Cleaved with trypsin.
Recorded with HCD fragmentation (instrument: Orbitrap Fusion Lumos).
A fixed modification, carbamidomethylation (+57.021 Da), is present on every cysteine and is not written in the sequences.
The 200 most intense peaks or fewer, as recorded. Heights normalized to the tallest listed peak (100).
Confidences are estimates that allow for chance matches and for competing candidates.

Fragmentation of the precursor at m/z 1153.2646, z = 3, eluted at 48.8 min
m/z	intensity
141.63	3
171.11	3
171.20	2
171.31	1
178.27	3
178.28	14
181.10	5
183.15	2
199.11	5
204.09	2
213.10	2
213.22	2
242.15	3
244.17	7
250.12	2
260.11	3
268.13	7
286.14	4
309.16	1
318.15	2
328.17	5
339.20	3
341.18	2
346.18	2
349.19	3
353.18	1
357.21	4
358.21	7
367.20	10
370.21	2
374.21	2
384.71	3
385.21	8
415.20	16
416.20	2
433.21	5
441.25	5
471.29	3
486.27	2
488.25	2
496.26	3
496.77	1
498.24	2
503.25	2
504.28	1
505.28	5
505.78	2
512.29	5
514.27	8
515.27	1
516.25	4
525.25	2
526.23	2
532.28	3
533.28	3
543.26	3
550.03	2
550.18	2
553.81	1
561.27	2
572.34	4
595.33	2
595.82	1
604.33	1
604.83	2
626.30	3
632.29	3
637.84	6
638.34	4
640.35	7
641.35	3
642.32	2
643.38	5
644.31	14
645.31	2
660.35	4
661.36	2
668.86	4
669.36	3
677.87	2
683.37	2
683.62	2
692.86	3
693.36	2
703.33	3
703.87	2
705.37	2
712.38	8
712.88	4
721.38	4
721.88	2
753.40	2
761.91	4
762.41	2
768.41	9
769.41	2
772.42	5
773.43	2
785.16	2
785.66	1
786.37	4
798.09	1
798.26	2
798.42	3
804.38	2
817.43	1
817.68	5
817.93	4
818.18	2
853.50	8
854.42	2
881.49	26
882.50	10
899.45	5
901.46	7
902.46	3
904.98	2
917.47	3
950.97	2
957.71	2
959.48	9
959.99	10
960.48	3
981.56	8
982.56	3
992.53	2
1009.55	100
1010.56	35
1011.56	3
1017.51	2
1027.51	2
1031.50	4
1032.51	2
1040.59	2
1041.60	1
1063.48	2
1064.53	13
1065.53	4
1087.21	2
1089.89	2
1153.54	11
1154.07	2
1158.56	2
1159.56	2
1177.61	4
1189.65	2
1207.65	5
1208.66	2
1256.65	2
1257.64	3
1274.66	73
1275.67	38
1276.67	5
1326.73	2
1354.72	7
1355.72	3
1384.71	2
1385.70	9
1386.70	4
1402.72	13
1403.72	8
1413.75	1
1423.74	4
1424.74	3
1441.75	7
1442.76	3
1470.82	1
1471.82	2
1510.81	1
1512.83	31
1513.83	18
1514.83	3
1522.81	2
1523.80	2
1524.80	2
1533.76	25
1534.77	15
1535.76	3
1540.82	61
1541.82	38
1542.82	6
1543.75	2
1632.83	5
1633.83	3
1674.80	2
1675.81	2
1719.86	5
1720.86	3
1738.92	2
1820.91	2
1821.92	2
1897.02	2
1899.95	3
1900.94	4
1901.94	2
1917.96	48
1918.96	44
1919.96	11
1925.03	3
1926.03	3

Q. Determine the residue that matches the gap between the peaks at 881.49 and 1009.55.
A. The spacing comes out at 128.06. That corresponds to glutamine (Q), residue mass 128.06.

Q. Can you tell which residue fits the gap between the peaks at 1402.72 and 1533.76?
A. The distance between the peaks is 131.04, which fits the residue mass of methionine (M), 131.04.

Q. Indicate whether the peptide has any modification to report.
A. Modifications to report: none.

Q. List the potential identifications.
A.
1) NRQIQQIQPTFSVPTSVMQPIYEEATLNPK [99%]

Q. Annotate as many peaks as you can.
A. internal PT-CO = 171.11; internal PT-H2O = 181.10; internal PT = 199.11; internal QI = 242.15; y2 = 244.17; internal MQ = 260.11; internal PTS-H2O = 268.13; internal PTS = 286.14; internal SVM = 318.15; internal PTF-H2O = 328.17; internal IQP = 339.20; y3-NH3 = 341.18; internal PTF = 346.18; y3 = 358.21; internal QIQ = 370.21; internal PIY = 374.21; b6++ = 384.71; internal SVPT = 385.21; internal PTFS = 433.21; b7++ = 441.25; y4 = 471.29; b8-NH3++ = 496.77; internal PIYE = 503.25; b8++ = 505.28; b8++ isotope = 505.78; b4 = 512.29; internal PTSVM = 516.25; internal PTFSV = 532.28; b9++ = 553.81; y5 = 572.34; b10-H2O++ = 595.33; b10-H2O++ isotope = 595.82; b10++ = 604.33; b10++ isotope = 604.83; internal PIYEE = 632.29; y11++ = 637.84; y11++ isotope = 638.34; b5 = 640.35; y6 = 643.38; internal PTSVMQ = 644.31; internal PTSVMQ isotope = 645.31; b11-H2O++ = 668.86; b11-H2O++ isotope = 669.36; b11++ = 677.87; y12-H2O++ = 692.86; y12-H2O++ isotope = 693.36; internal PIYEEA = 703.33; b12-H2O++ = 712.38; b12-H2O++ isotope = 712.88; b12++ = 721.38; b12++ isotope = 721.88; b13-H2O++ = 761.91; b13-H2O++ isotope = 762.41; b6 = 768.41; b6 isotope = 769.41; y7 = 772.42; y7 isotope = 773.43; a7 = 853.50; b7 = 881.49; b7 isotope = 882.50; y8 = 901.46; y8 isotope = 902.46; b16-NH3++ = 904.98; y17-NH3++ = 950.97; y17++ = 959.48; y17++ isotope = 959.99; y17++ 2nd isotope = 960.48; a8 = 981.56; a8 isotope = 982.56; b8-NH3 = 992.53; b8 = 1009.55; b8 isotope = 1010.56; b8 2nd isotope = 1011.56; y9 = 1064.53; y9 isotope = 1065.53; y10 = 1177.61; b10-H2O = 1189.65; b10 = 1207.65; b10 isotope = 1208.66; y11-H2O = 1256.65; y11-NH3 = 1257.64; y11 = 1274.66; y11 isotope = 1275.67; y11 2nd isotope = 1276.67; a11 = 1326.73; b11 = 1354.72; b11 isotope = 1355.72; y12-H2O = 1384.71; y12-NH3 = 1385.70; y12-NH3 isotope = 1386.70; y12 = 1402.72; y12 isotope = 1403.72; a12 = 1413.75; b12-H2O = 1423.74; b12-H2O isotope = 1424.74; b12 = 1441.75; b12 isotope = 1442.76; a13 = 1512.83; a13 isotope = 1513.83; a13 2nd isotope = 1514.83; b13-H2O = 1522.81; b13-NH3 = 1523.80; b13-NH3 isotope = 1524.80; y13 = 1533.76; y13 isotope = 1534.77; y13 2nd isotope = 1535.76; b13 = 1540.82; b13 isotope = 1541.82; b13 2nd isotope = 1542.82; y14 = 1632.83; y14 isotope = 1633.83; y15 = 1719.86; y15 isotope = 1720.86; b15 = 1738.92; y16 = 1820.91; y16 isotope = 1821.92; a17 = 1897.02; y17-H2O = 1899.95; y17-NH3 = 1900.94; y17-NH3 isotope = 1901.94; y17 = 1917.96; y17 isotope = 1918.96; y17 2nd isotope = 1919.96; b17 = 1925.03; b17 isotope = 1926.03